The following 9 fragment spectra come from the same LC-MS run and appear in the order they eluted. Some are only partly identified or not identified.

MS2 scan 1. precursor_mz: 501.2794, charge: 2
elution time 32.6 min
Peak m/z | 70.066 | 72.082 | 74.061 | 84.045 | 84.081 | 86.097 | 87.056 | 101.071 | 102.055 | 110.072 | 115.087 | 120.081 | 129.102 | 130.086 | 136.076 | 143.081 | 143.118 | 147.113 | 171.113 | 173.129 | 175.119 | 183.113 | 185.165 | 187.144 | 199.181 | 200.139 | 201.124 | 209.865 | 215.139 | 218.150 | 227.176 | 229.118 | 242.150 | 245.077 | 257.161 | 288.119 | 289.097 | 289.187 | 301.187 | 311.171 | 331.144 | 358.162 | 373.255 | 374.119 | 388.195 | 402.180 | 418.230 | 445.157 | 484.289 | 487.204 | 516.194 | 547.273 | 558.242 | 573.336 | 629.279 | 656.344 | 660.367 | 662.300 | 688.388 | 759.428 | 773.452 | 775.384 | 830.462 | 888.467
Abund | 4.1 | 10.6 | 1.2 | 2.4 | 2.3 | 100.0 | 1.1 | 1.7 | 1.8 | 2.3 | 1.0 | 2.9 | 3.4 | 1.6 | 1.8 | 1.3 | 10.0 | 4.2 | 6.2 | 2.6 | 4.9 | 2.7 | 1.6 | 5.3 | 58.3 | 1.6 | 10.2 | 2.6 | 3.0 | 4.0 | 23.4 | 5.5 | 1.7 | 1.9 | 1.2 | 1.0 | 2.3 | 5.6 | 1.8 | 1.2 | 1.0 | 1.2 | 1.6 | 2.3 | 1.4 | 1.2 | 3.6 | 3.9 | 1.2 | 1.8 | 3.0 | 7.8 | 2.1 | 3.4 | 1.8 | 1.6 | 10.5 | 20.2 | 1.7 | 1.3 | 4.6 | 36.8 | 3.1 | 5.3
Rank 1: LLIDEEAAK 0.99
Monoisotopic mass: 1000.5441 Da; Intensity explained: 74%; Precursor neutral mass: 1000.544 Da
Fragment annotation: Imm-E-H2O (84.045) | Imm-K-NH3 (84.081) | Imm-L/I (86.097) | Imm-E (102.055) | int(AA-CO) (115.087) | y1-H2O (129.102) | y1-NH3 (130.086) | int(AA) (143.081) | y1 (147.113) | a2 (199.181) | y2-H2O (200.139) | y2-NH3 (201.124) | y2 (218.150) | b2 (227.176) | int(ID) (229.118) | int(DE) (245.077) | y3 (289.187) | int(IDE) (358.162) | int(DEE) (374.119) | y7 2+ (388.195) | y4 (418.230) | int(DEEA) (445.157) | int(IDEE) (487.204) | y5 (547.273) | y6 (662.300) | y7 (775.384) | y8 (888.467)

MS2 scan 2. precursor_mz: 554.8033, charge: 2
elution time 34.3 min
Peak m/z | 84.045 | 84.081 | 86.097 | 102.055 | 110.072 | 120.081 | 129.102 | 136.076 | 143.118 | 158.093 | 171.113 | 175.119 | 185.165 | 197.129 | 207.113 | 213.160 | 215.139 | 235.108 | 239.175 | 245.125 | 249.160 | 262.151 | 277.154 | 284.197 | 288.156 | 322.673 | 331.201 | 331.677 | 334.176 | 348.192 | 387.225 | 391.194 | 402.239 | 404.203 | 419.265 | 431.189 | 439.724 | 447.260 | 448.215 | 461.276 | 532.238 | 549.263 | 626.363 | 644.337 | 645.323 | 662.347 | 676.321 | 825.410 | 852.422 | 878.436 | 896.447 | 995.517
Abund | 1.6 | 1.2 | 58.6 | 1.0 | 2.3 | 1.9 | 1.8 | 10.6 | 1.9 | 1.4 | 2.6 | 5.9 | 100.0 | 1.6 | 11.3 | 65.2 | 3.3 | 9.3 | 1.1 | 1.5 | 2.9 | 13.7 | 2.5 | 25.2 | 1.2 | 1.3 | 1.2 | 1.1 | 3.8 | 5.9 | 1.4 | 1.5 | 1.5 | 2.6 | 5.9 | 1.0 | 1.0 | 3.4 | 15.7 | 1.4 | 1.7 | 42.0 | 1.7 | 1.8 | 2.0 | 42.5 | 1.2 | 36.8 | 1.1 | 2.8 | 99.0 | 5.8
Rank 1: LVAYLTGESR 0.99
Monoisotopic mass: 1107.5924 Da; Intensity explained: 97%; Precursor neutral mass: 1107.592 Da
Fragment annotation: Imm-E-H2O (84.045) | Imm-L/I (86.097) | Imm-E (102.055) | Imm-Y (136.076) | int(VA-CO) (143.118) | y1-NH3 (158.093) | int(VA) (171.113) | y1 (175.119) | a2 (185.165) | int(LT-H2O) (197.129) | int(AY-CO) (207.113) | b2 (213.160) | int(LT) (215.139) | int(AY) (235.108) | y2-NH3 (245.125) | int(YL-CO) (249.160) | y2 (262.151) | int(YL) (277.154) | b3 (284.197) | y6-H2O 2+ (322.673) | y6 2+ (331.677) | int(VAY) (334.176) | int(AYL) (348.192) | y3 (391.194) | y7-H2O 2+ (404.203) | a4 (419.265) | y4-NH3 (431.189) | y8-H2O 2+ (439.724) | b4 (447.260) | y4 (448.215) | y5-NH3 (532.238) | y5 (549.263) | y6-H2O (644.337) | y6-NH3 (645.323) | y6 (662.347) | y7 (825.410) | y8-H2O (878.436) | y8 (896.447) | y9 (995.517)

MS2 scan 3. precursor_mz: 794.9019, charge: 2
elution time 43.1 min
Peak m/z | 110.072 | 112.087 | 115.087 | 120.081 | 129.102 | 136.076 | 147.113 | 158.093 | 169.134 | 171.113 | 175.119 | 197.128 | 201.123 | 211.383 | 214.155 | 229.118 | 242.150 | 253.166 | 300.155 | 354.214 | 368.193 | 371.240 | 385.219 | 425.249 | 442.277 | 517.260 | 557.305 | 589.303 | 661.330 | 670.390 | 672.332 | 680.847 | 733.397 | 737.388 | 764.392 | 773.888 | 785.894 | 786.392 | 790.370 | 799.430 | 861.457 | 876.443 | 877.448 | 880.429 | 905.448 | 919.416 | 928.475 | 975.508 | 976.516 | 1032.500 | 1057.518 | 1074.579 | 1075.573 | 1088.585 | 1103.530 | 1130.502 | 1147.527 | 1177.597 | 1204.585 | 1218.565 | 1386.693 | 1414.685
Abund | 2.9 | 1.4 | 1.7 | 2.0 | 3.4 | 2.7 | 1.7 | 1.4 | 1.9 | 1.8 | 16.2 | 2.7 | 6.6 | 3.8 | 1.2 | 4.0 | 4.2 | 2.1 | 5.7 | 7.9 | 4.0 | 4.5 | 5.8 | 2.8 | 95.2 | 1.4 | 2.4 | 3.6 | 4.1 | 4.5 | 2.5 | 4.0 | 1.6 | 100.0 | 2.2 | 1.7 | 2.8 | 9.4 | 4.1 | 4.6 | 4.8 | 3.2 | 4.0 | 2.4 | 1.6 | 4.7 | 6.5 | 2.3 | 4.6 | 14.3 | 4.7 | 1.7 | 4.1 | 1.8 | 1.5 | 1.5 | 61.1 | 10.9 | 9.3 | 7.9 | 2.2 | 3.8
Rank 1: DLRFEEELDAPVR 0.99
Monoisotopic mass: 1587.7893 Da; Intensity explained: 84%; Precursor neutral mass: 1587.789 Da
Fragment annotation: Imm-R-NH3 (112.087) | Imm-F (120.081) | y1-NH3 (158.093) | int(PV-CO) (169.134) | y1 (175.119) | int(PV) (197.128) | a2 (201.123) | b2 (229.118) | int(LDA) (300.155) | y3-NH3 (354.214) | b3-NH3 (368.193) | y3 (371.240) | b3 (385.219) | y4-NH3 (425.249) | y4 (442.277) | y5 (557.305) | b5 (661.330) | y6 (670.390) | y11-NH3 2+ (672.332) | y11 2+ (680.847) | y12 2+ (737.388) | parent-H2O 2+ (785.894) | parent-NH3 2+ (786.392) | b6 (790.370) | y7 (799.430) | b7 (919.416) | y8 (928.475) | b8 (1032.500) | y9 (1057.518) | b9-NH3 (1130.502) | b9 (1147.527) | y10 (1204.585) | b10 (1218.565) | a12 (1386.693) | b12 (1414.685)

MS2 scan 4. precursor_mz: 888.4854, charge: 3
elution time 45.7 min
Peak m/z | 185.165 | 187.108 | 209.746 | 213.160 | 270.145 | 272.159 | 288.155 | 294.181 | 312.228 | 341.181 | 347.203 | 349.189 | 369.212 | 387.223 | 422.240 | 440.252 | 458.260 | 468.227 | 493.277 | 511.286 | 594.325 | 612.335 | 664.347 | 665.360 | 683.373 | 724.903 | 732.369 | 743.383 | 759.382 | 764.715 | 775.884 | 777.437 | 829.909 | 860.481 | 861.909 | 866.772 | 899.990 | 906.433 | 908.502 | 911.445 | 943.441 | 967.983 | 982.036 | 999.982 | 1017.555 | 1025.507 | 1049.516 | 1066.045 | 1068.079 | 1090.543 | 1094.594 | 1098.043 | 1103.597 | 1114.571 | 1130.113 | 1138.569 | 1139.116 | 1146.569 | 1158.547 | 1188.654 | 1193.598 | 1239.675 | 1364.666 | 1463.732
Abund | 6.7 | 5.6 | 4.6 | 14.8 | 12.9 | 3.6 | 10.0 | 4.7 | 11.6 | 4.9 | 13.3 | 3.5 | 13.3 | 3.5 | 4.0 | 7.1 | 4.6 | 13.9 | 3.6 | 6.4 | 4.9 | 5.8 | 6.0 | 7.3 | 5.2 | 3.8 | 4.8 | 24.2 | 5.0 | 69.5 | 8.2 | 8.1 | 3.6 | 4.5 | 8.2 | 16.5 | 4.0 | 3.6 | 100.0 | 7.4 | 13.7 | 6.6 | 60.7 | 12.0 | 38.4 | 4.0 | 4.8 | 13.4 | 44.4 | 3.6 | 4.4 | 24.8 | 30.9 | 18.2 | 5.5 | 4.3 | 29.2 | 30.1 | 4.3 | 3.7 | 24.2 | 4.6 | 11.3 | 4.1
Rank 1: SVTVAATAFPSALPAAQFRPHGLTPR 0.90
Monoisotopic mass: 2662.4344 Da; Intensity explained: 48%; Precursor neutral mass: 2662.434 Da
Fragment annotation: b2 (187.108) | b3-H2O (270.145) | int(TVA) (272.159) | b3 (288.155) | b4-H2O (369.212) | b4 (387.223) | b5-H2O (440.252) | b5 (458.260) | b6-H2O (511.286) | b7-H2O (612.335) | b8-H2O (683.373) | y7 (777.437) | y17-NH3 2+ (899.990) | y17 2+ (908.502) | y18 2+ (982.036) | y19 2+ (1017.555) | y20 2+ (1068.079) | y21-H2O 2+ (1094.594) | y21 2+ (1103.597) | y22-H2O 2+ (1130.113) | y22 2+ (1139.116) | y23 2+ (1188.654)
Likely interfering peptide: VLVVGNPANTNAYIAMK/2 at m/z 887.98, with b2 (213.160) | b3 (312.228) | y3 (349.189) | y9 (1025.507) | y11 (1193.598) | y13 (1364.666) | y14 (1463.732)

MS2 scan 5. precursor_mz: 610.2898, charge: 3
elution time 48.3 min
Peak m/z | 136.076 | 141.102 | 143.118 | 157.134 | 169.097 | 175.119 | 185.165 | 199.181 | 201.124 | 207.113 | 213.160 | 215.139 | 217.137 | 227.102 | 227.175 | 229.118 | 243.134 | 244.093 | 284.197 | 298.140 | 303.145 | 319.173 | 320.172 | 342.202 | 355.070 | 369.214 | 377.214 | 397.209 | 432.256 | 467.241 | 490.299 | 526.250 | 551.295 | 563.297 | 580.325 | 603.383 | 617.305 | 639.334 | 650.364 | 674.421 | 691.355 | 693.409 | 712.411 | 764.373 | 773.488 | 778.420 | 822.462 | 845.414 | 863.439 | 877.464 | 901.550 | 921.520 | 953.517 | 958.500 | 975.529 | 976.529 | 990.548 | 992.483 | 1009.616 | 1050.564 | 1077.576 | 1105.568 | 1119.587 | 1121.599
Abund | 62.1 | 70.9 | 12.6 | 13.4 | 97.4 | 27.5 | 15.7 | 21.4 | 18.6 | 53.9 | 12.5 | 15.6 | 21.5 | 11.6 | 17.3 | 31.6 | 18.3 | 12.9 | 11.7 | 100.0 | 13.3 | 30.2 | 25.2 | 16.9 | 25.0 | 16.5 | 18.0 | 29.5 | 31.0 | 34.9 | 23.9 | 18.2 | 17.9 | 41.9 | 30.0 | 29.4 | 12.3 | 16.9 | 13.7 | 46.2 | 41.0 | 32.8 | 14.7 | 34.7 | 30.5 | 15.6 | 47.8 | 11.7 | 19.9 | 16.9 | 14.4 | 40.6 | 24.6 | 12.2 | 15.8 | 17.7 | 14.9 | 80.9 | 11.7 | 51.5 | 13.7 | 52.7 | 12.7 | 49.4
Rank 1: YSTEIVADQMQMLGSR 0.90
Monoisotopic mass: 1827.8495 Da; Intensity explained: 13%; Precursor neutral mass: 1827.848 Da
Fragment annotation: Imm-Y (136.076) | y1 (175.119) | y3 (319.173) | y4 (432.256) | y5 (563.297) | y6 (691.355)

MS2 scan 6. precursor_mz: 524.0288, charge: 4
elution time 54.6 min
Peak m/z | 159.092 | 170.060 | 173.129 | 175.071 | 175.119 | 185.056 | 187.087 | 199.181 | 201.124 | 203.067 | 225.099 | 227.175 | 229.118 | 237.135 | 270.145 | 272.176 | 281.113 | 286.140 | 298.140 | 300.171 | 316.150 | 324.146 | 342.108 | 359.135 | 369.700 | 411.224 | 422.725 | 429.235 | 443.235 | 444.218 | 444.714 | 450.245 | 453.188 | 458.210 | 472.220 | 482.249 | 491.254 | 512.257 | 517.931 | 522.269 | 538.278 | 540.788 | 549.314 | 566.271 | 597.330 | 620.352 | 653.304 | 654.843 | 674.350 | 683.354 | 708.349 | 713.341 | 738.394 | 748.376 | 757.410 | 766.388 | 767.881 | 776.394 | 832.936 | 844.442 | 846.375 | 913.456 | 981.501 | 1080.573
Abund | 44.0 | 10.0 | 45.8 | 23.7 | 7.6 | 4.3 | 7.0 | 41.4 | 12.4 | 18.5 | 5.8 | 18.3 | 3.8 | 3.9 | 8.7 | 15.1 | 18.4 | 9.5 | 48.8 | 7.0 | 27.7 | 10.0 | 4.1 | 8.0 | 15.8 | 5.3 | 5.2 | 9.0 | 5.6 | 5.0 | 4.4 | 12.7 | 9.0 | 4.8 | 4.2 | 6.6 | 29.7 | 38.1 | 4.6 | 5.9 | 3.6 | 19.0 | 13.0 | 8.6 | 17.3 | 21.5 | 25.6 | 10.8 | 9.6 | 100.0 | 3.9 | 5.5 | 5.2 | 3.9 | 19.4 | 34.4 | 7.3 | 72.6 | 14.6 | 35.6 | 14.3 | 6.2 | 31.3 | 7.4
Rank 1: DSLLLWGDIVHSHAVQFR 0.99
Monoisotopic mass: 2092.0854 Da; Intensity explained: 76%; Precursor neutral mass: 2092.086 Da
Fragment annotation: Imm-W (159.092) | int(SL-CO) (173.129) | a2 (175.071) | y1 (175.119) | b2-H2O (185.056) | int(LL-CO) (199.181) | int(SL) (201.124) | b2 (203.067) | int(HS) (225.099) | int(LL) (227.175) | int(DI) (229.118) | int(VH) (237.135) | int(LW-CO) (272.176) | int(GDI) (286.140) | b3-H2O (298.140) | int(LW) (300.171) | b3 (316.150) | int(WGD) (359.135) | b4-H2O (411.224) | y7 2+ (422.725) | b4 (429.235) | y3 (450.245) | int(LWGD) (472.220) | y8-H2O 2+ (482.249) | y8 2+ (491.254) | y13 3+ (517.931) | y9 2+ (540.788) | y4 (549.314) | y10 2+ (597.330) | y5 (620.352) | y11 2+ (654.843) | y12-H2O 2+ (674.350) | y12 2+ (683.354) | y6 (757.410) | y13-NH3 2+ (767.881) | y13 2+ (776.394) | y14 2+ (832.936) | y7 (844.442) | y8 (981.501) | y9 (1080.573)

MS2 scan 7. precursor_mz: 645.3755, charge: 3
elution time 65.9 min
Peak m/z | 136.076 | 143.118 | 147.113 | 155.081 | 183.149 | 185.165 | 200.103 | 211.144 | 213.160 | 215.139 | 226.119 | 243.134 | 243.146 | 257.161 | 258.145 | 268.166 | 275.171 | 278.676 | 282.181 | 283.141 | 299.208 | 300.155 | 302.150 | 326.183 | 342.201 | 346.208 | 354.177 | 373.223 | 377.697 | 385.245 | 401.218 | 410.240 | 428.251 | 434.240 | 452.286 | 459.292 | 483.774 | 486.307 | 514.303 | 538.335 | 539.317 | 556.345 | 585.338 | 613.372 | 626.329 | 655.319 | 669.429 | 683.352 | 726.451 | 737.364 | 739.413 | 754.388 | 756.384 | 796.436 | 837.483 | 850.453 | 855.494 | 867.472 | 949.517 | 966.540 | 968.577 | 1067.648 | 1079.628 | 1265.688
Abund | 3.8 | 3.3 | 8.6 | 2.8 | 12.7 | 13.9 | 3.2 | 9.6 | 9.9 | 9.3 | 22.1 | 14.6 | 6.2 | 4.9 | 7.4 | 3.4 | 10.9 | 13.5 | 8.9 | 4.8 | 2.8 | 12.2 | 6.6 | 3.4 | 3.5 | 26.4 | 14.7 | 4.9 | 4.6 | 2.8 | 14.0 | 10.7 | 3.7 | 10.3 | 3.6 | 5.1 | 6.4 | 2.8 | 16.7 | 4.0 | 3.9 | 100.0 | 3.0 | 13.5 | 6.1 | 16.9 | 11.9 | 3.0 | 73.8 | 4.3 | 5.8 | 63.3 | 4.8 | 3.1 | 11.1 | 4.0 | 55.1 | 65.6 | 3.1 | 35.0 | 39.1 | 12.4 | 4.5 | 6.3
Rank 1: AGPQPGFVIVLEGLPIAQK 0.99
Monoisotopic mass: 1933.1037 Da; Intensity explained: 91%; Precursor neutral mass: 1933.105 Da
Fragment annotation: y1 (147.113) | int(GP) (155.081) | int(LP-CO) (183.149) | int(VI-CO) (185.165) | int(AQ) (200.103) | int(LP) (211.144) | int(VI) (213.160) | int(LE-CO) (215.139) | b3 (226.119) | int(LE) (243.134) | y2-H2O (257.161) | y2-NH3 (258.145) | int(GLP) (268.166) | y2 (275.171) | y5 2+ (278.676) | int(PIA) (282.181) | int(GPQ) (283.141) | int(LEG) (300.155) | int(PGF) (302.150) | a4 (326.183) | int(VLE) (342.201) | y3 (346.208) | b4 (354.177) | int(PGFV) (401.218) | int(PIAQ) (410.240) | y8 2+ (428.251) | y4 (459.292) | int(PGFVI) (514.303) | y5-NH3 (539.317) | y5 (556.345) | int(PGFVIV) (613.372) | int(PQPGFV) (626.329) | b7 (655.319) | y6 (669.429) | y7 (726.451) | b8-NH3 (737.364) | b8 (754.388) | y8-H2O (837.483) | b9-NH3 (850.453) | y8 (855.494) | b9 (867.472) | b10-NH3 (949.517) | b10 (966.540) | y9 (968.577) | y10 (1067.648) | b11 (1079.628) | b13 (1265.688)

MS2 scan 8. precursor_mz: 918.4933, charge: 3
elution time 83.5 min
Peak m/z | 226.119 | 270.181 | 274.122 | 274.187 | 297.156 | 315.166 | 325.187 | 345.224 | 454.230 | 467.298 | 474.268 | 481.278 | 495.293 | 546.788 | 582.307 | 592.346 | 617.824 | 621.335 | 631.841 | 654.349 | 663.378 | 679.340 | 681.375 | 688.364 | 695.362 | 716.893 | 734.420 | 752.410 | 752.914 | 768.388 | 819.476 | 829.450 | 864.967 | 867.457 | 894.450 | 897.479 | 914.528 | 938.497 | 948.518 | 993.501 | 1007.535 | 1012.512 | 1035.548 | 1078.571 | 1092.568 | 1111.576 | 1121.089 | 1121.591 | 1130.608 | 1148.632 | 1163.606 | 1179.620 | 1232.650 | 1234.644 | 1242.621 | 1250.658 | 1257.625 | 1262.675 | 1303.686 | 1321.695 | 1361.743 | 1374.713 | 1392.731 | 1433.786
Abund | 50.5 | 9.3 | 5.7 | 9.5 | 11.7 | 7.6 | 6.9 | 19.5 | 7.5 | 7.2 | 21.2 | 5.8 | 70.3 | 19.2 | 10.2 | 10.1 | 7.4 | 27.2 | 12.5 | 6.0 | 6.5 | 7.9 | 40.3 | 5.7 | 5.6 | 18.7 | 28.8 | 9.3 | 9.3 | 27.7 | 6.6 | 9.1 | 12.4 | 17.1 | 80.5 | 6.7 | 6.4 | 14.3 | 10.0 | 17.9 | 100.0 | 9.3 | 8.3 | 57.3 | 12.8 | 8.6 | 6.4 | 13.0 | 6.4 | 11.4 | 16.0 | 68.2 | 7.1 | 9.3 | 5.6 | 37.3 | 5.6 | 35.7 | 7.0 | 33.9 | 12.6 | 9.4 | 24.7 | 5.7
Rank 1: VGIPQPGGLESLNVAAATAIC(cam)LFEAVR 0.99
Monoisotopic mass: 2752.4582 Da; Intensity explained: 69%; Precursor neutral mass: 2752.458 Da
Fragment annotation: int(PQ) (226.119) | b3 (270.181) | int(IC(cam)) (274.122) | y2 (274.187) | int(SLN) (315.166) | int(PGGL) (325.187) | y3 (345.224) | int(PGGLE) (454.230) | a5 (467.298) | y4 (474.268) | b5 (495.293) | b6 (592.346) | y5 (621.335) | y6 (734.420) | b9 (819.476) | y7 (894.450) | b10 (948.518) | y8 (1007.535) | b11 (1035.548) | y9 (1078.571) | y22-H2O 2+ (1121.089) | y22-NH3 2+ (1121.591) | b12 (1148.632) | y10 (1179.620) | y11-H2O (1232.650) | y11 (1250.658) | b13 (1262.675) | y12-H2O (1303.686) | y12 (1321.695) | b14 (1361.743) | y13-H2O (1374.713) | y13 (1392.731)
Likely interfering peptide: GAAPALSDVAAGQVVAMMVDYAAGAGFIK/3 at m/z 917.80, with b4 (297.156) | b6 (481.278) | y7 (663.378) | y9 (897.479) | y10 (1012.512) | y11 (1111.576) | y12 (1242.621)

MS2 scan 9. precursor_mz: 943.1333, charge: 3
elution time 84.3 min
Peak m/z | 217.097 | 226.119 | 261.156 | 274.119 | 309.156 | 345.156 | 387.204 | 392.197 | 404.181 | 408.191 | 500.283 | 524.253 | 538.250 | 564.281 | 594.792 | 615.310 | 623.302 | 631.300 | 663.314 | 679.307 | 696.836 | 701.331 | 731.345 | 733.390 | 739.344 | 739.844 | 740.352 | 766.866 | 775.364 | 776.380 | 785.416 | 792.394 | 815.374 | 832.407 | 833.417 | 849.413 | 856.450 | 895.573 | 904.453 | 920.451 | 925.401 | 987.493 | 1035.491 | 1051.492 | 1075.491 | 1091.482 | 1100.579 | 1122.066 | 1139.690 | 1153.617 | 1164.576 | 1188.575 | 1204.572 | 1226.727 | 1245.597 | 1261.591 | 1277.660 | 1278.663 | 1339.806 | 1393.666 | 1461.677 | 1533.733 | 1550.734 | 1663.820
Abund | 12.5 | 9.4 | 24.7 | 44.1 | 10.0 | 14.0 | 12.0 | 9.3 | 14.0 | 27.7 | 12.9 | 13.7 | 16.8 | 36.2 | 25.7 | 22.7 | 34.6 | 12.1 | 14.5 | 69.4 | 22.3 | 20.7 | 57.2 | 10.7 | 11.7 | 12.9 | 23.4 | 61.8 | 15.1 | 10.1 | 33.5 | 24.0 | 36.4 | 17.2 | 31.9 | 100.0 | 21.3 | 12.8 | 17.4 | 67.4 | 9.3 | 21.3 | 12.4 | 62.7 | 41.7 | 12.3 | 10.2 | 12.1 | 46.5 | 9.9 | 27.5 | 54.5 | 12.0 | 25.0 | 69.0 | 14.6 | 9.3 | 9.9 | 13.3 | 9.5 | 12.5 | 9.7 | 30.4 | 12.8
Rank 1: PFDPLMNPYLGFSALLMAGLDGVM(ox)NK 0.50; alternatively FPDPLMNPYLGFSALLMAGLDGVM(ox)NK 0.25
Precursor neutral mass: 2826.378 Da
Fragment annotation (top candidate): y2 (261.156) | y3 (408.191) | y5-CH4SO (500.283) | y5 (564.281) | y6-CH4SO (615.310) | y6 (679.307) | b6 (701.331) | y7-NH3 (775.364) | y8-CH4SO (785.416) | y7 (792.394) | b7 (815.374) | y8 (849.413) | y9-CH4SO (856.450) | y9 (920.451) | y10-CH4SO (987.493) | y10 (1051.492) | b9 (1075.491) | y11-CH4SO (1100.579) | y11 (1164.576) | b10 (1188.575) | b11 (1245.597) | y12 (1277.660) | y12 M+1 (1278.663) | b13-H2O (1461.677) | b14 (1550.734) | b15 (1663.820)

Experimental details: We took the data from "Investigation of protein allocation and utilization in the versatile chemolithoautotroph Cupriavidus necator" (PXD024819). The sample derives from Cupriavidus necator H16. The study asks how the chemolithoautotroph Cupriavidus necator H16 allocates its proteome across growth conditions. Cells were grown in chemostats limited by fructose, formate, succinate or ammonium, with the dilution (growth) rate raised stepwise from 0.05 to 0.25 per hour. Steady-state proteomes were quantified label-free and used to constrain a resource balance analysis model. The sample: strain: H16 (DSM 428); genome: GCA_000009285.2; material: whole cells; setting: chemostat steady state; medium: minimal medium, ammonium limitation (fructose carbon source); dilution rate: 0.20 per hour. Enzyme: trypsin. Fragmentation: HCD; instrument: Q Exactive HF.